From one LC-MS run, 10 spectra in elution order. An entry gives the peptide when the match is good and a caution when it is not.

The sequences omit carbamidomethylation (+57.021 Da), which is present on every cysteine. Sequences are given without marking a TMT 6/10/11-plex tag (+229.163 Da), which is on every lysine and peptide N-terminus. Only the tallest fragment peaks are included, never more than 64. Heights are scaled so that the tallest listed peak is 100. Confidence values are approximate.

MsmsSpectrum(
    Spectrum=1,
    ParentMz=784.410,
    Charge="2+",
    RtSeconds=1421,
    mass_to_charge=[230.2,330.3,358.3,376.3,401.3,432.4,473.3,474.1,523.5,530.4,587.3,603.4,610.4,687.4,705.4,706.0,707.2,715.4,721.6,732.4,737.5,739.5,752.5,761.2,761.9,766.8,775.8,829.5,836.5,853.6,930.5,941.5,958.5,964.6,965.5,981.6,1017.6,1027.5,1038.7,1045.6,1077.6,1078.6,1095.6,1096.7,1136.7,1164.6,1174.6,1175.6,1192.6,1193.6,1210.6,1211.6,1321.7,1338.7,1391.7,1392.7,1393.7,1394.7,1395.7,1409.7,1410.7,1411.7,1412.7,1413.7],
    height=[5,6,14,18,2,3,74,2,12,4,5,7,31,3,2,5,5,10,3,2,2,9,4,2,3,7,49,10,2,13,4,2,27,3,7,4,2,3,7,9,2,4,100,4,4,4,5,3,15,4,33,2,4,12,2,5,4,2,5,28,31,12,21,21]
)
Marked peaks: 330.3 [a1] | 358.3 [b1] | 376.3 [y1] | 473.3 [b2] | 474.1 [b2 13C] | 523.5 [y2] | 530.4 [b3] | 587.3 [b4] | 610.4 [y3] | 687.4 [a5] | 715.4 [b5] | 721.6 [y4-H2O] | 739.5 [y4] | 775.8 [p-H2O^2] | 829.5 [b6] | 836.5 [y5-NH3] | 853.6 [y5] | 930.5 [a7] | 941.5 [b7-NH3] | 958.5 [b7] | 964.6 [y6-NH3] | 981.6 [y6] | 1017.6 [a8] | 1027.5 [b8-H2O] | 1038.7 [y7] | 1045.6 [b8] | 1077.6 [y8-H2O] | 1078.6 [y8-NH3] | 1095.6 [y8] | 1096.7 [y8 13C] | 1164.6 [a9] | 1174.6 [b9-H2O] | 1192.6 [b9] | 1210.6 [y9] | 1211.6 [y9 13C]
Best candidate: QDGGQNESFK (very high)
Mods: only the fixed ones

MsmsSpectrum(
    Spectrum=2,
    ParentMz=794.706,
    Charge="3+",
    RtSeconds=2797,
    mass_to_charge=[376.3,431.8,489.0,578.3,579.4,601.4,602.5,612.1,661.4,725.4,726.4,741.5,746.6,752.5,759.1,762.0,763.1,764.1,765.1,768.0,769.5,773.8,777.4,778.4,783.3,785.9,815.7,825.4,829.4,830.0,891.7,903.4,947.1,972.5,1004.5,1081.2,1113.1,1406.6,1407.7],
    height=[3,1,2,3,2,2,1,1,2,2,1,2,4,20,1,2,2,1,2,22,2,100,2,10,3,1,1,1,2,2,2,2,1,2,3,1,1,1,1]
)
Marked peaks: 376.3 [y1] | 489.0 [y6^2] | 578.3 [y3] | 579.4 [y3 13C] | 725.4 [y4] | 726.4 [y4 13C]
Best candidate: IEEPVSM(ox)EMDNHM(ox)SDK (moderate); alternatively IEEPVSMEM(ox)DNHM(ox)SDK (very low)

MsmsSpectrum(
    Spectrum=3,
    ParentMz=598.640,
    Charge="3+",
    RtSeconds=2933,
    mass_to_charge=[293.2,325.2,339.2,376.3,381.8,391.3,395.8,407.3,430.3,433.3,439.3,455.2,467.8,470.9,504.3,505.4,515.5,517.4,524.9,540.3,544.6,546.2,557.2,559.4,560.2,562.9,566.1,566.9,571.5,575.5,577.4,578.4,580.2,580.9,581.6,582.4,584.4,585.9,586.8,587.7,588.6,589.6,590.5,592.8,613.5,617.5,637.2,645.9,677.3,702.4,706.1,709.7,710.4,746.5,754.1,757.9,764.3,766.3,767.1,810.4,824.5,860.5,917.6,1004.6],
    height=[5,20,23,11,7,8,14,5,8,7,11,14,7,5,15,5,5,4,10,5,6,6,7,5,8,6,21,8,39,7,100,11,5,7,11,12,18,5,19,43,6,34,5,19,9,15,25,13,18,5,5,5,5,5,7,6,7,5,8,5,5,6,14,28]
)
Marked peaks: 339.2 [b3^2] | 391.3 [y3] | 395.8 [b4^2] | 439.3 [b5^2] | 467.8 [b6^2] | 504.3 [y4] | 505.4 [y4 13C] | 524.9 [b7^2] | 540.3 [b2] | 559.4 [y10^2] | 589.6 [b8^2] | 592.8 [p-H2O^3] | 617.5 [y5] | 645.9 [b9^2] | 677.3 [b3] | 702.4 [b10^2] | 746.5 [y6] | 810.4 [b12^2] | 860.5 [y7] | 917.6 [y8] | 1004.6 [y9]
Best candidate: M(ox)YHLSGNEIISER (very high)
Mods: oxidation on M1

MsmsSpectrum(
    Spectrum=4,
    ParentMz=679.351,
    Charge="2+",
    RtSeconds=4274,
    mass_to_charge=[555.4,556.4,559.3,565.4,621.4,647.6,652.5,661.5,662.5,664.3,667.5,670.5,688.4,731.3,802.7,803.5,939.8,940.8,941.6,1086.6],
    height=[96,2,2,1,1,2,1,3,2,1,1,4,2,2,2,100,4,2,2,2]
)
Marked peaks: 555.4 [y4] | 556.4 [y4 13C] | 559.3 [b3] | 688.4 [b4] | 803.5 [b5] | 1086.6 [b7]
Best candidate: SLEEDPWPR (very high)
Mods: only the fixed ones

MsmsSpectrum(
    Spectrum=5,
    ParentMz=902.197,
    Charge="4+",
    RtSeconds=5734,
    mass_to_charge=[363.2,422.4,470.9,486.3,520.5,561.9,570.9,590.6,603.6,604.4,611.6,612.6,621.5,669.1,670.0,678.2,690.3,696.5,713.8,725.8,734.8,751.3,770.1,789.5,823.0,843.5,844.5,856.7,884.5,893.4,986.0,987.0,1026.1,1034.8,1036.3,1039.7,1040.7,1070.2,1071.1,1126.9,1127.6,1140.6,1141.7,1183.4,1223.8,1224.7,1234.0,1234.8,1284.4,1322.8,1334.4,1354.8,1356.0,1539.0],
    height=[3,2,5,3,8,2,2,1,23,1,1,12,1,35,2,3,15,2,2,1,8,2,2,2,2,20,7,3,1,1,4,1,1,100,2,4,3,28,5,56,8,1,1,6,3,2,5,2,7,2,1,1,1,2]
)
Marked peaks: 422.4 [b6^2] | 470.9 [b7^2] | 486.3 [b3] | 520.5 [b8^2] | 612.6 [b10-H2O^2] | 669.1 [b11-H2O^2] | 690.3 [y19^3] | 713.8 [y20^3] | 734.8 [b12^2] | 823.0 [y23^3] | 843.5 [b6] | 844.5 [b6 13C] | 856.7 [y24^3] | 986.0 [y18^2] | 1034.8 [y19^2] | 1039.7 [b8] | 1040.7 [b8 13C] | 1070.2 [y20^2] | 1126.9 [y21^2] | 1183.4 [y22^2] | 1223.8 [b10-H2O] | 1224.7 [b10-H2O 13C] | 1234.0 [y23^2] | 1284.4 [y24^2] | 1539.0 [b13]
Best candidate: QAGPPYPVTTIIAPPGHTGVACSCHQCLSGSR (high)
Mods: only the fixed ones

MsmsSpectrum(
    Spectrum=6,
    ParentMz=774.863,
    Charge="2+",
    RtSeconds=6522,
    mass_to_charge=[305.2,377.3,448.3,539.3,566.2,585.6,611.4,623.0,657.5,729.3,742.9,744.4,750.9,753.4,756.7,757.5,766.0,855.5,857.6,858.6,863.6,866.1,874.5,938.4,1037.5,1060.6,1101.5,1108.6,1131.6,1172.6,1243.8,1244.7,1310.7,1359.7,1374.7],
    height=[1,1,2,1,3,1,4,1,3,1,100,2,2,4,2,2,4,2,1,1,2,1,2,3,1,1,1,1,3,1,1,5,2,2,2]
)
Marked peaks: 377.3 [b1] | 448.3 [b2] | 611.4 [b3] | 766.0 [p-H2O^2] | 855.5 [b5] | 938.4 [y7] | 1374.7 [b9]
Best candidate: FAYPM(ox)PFCDR (high)
Mods: oxidation on M5

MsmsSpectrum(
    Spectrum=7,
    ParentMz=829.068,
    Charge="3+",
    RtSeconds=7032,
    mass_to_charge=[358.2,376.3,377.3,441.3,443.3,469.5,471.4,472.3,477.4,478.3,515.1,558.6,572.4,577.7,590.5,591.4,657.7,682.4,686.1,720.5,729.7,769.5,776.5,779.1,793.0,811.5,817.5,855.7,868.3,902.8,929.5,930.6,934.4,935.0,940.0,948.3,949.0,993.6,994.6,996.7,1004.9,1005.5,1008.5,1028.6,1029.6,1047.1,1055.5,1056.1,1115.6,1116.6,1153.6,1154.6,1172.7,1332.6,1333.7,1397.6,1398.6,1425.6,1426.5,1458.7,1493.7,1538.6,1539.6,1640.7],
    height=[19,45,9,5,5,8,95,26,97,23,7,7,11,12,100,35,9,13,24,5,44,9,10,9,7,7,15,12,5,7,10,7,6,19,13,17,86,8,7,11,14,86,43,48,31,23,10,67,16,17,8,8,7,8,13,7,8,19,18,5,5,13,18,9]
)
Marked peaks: 358.2 [b1] | 376.3 [y1] | 377.3 [y1 13C] | 443.3 [a2] | 471.4 [b2] | 472.3 [b2 13C] | 477.4 [y2] | 478.3 [y2 13C] | 558.6 [b8^2] | 572.4 [y3-H2O] | 590.5 [y3] | 591.4 [y3 13C] | 682.4 [b4] | 686.1 [y9^2] | 720.5 [y10-H2O^2] | 729.7 [y10^2] | 769.5 [b5] | 776.5 [y4] | 779.1 [y11^2] | 855.7 [b13^2] | 929.5 [b6] | 930.6 [b6 13C] | 948.3 [b14^2] | 993.6 [y6] | 1004.9 [b15^2] | 1028.6 [b7] | 1029.6 [b7 13C] | 1055.5 [b16^2 or y16-H2O^2] | 1115.6 [b8] | 1153.6 [y7] | 1154.6 [b9-H2O] | 1172.7 [b9] | 1332.6 [b10]
Best candidate: QIPNSCVSGCCCGWLTK (very high)
Mods: only the fixed ones

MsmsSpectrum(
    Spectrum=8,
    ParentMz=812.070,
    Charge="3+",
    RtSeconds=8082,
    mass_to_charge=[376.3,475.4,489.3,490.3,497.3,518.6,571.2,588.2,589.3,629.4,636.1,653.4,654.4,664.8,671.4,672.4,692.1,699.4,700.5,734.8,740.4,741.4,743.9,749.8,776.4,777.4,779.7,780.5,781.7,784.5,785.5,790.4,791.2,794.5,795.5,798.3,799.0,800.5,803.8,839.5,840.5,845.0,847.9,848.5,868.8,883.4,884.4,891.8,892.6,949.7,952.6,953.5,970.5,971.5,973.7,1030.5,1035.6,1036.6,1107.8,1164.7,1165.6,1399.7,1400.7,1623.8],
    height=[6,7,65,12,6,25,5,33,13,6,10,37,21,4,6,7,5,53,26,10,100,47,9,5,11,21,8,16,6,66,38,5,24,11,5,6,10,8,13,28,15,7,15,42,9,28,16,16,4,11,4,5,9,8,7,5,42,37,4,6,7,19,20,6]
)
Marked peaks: 489.3 [b3] | 490.3 [b3 13C] | 518.6 [y9^2] | 636.1 [b10^2] | 653.4 [y5] | 654.4 [y5 13C] | 671.4 [a5] | 699.4 [b5] | 740.4 [y6] | 741.4 [y6 13C] | 784.5 [a6] | 794.5 [b6-H2O] | 795.5 [b6-H2O 13C] | 798.3 [b13^2] | 839.5 [y7] | 840.5 [y7 13C] | 847.9 [b14^2] | 868.8 [y15^2] | 891.8 [b15^2] | 973.7 [y17^2] | 1035.6 [y9] | 1164.7 [y10] | 1399.7 [b11] | 1400.7 [b11 13C]
Best candidate: GSDPLLPSNCEPVVSPSM(ox)FR (high)
Mods: oxidation on M18

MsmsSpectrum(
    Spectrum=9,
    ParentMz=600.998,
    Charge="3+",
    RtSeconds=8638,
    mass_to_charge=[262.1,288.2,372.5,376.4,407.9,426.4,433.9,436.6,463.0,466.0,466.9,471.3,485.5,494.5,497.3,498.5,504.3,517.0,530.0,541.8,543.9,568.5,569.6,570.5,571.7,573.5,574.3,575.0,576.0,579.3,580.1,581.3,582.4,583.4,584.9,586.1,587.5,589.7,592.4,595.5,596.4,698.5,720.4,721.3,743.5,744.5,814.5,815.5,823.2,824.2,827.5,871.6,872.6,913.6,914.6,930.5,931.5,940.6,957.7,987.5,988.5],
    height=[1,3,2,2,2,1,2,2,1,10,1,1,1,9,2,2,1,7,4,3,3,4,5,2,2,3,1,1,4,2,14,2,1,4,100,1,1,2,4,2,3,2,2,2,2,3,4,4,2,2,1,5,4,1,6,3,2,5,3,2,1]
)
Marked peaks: 466.0 [y7^2] | 494.5 [y8^2] | 497.3 [b3] | 530.0 [y9^2] | 573.5 [y4] | 596.4 [b4] | 720.4 [y5] | 743.5 [b5] | 814.5 [b6] | 871.6 [b7] | 930.5 [y7] | 987.5 [y8] | 988.5 [y8 13C]
Best candidate: GPLVFAGPIFM(ox)NHR (high)
Mods: oxidation on M11

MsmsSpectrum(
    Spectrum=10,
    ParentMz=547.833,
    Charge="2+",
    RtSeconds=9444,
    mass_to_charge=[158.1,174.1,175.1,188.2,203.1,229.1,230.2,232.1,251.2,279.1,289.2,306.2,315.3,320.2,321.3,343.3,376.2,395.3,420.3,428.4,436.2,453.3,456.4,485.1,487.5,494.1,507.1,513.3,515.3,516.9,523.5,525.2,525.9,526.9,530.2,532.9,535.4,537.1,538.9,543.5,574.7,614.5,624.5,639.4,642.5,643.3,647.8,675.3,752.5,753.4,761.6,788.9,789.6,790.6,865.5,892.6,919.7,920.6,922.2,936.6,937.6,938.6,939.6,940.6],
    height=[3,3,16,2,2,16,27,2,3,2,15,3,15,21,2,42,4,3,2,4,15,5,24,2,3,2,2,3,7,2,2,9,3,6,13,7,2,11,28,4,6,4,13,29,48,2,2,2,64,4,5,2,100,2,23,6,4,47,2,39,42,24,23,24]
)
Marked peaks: 158.1 [y1-NH3] | 175.1 [y1] | 289.2 [y2-NH3] | 306.2 [y2] | 315.3 [a1] | 320.2 [y5^2] | 343.3 [b1] | 428.4 [a2] | 436.2 [y3-NH3] | 453.3 [y3] | 456.4 [b2] | 538.9 [p-H2O^2] | 543.5 [b3] | 614.5 [a4] | 624.5 [b4-H2O] | 639.4 [y5] | 642.5 [b4] | 752.5 [y6] | 753.4 [y6 13C] | 761.6 [a5] | 789.6 [b5] | 790.6 [b5 13C] | 892.6 [a6] | 920.6 [b6]
Best candidate: LISVFMR (very high)
Mods: only the fixed ones

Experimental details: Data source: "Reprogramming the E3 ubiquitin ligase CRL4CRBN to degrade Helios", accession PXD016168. Sample: Homo sapiens. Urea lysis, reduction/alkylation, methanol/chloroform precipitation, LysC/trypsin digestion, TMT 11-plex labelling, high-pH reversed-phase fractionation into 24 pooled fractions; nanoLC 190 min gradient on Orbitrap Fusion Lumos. Recorded for this sample: run type: fraction series; strain: Jurkat; material: cells; health: T-cell acute lymphoblastic leukemia cell line; time: 4 hours; tmt channels: vehicle (DMSO) x3, ALV1 1 µM, ALV2 1 µM; fraction: 10. Digested with trypsin. Peptides were fragmented with CID and the spectra were recorded on Orbitrap Fusion Lumos. Fragment m/z values are accurate only to about 0.5.